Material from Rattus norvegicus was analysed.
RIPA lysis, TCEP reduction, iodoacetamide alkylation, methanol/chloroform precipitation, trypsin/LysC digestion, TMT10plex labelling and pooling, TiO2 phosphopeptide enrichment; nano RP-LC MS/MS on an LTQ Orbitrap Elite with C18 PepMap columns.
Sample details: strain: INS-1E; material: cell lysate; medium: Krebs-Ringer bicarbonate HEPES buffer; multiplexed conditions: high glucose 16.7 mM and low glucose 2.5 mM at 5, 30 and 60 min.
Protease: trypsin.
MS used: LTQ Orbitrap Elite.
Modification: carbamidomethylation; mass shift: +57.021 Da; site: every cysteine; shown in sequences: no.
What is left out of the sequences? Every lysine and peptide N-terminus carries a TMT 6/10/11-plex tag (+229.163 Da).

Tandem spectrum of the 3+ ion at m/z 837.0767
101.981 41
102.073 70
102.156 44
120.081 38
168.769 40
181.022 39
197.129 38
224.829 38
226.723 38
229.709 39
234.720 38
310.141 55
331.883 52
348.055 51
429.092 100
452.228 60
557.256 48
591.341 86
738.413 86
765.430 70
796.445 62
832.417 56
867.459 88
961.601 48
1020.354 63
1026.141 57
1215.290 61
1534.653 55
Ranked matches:
- VFDFELSNEDM[Oxidation]ATLLSYNR (prob. 0.90)
Mods: oxidation on M11
Explained intensity: 27%
Bond coverage: 5 of 18
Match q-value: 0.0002
Neutral mass: 2508.208 Da
Order not shown by the fragments: V1-D3, L6-T13, L14-S16, Y17-R19
Matched peaks:
  867.459 b5
  591.341 b3
  738.413 b4
  765.430 y6
  452.228 y3
  120.081 Imm-F